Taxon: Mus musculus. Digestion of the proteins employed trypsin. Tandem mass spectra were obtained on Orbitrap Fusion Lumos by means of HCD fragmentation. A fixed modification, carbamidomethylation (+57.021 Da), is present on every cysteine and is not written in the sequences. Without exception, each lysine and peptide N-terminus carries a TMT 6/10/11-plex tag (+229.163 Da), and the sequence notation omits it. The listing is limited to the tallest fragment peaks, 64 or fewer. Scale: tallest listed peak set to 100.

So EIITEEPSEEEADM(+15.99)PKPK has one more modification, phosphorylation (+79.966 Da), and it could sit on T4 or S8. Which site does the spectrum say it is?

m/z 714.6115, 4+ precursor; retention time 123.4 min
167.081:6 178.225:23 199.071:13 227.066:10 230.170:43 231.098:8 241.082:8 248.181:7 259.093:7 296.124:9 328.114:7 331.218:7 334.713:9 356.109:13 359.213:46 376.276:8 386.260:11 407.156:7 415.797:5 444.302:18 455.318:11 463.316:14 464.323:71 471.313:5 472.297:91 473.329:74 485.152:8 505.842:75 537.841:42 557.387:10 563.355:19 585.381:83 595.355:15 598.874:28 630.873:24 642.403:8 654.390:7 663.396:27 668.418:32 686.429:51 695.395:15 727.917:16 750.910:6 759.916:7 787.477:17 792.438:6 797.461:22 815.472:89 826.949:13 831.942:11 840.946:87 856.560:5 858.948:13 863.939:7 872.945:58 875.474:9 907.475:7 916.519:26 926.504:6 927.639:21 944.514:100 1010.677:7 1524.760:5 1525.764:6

b4 at 686.429, b5 at 815.472 and b6 at 944.514 will fit S8 but will not fit T4. It sits on S8: EIITEEPS(+79.97)EEEADM(+15.99)PKPK.

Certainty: 99%
Fragment assignments: whole tag at 230.170, int. TE at 231.098, int. EE-H2O at 241.082, int. EE at 259.093, a1 at 331.218, b1 at 359.213, y1 at 376.276, y3²⁺ at 415.797, a2 at 444.302, y2-H2O at 455.318, y4²⁺ at 464.323, b2 at 472.297, y2 at 473.329, y5-CH4SO²⁺ at 505.842, y5²⁺ at 537.841, a3 at 557.387, y6-CH4SO²⁺ at 563.355, b3 at 585.381, y6²⁺ at 595.355, y7-CH4SO²⁺ at 598.874, y7²⁺ at 630.873, y8-CH4SO²⁺ at 663.396, b4-H2O at 668.418, b4 at 686.429, y8²⁺ at 695.395, y9-CH4SO²⁺ at 727.917, y9-H2O²⁺ at 750.910, y9²⁺ at 759.916, a5 at 787.477, b5-H2O at 797.461, b5 at 815.472, y11-H3PO4²⁺ at 858.948, y12-H3PO4²⁺ at 907.475, a6 at 916.519, b6-H2O at 926.504, y4 at 927.639, b6 at 944.514, y5-CH4SO at 1010.677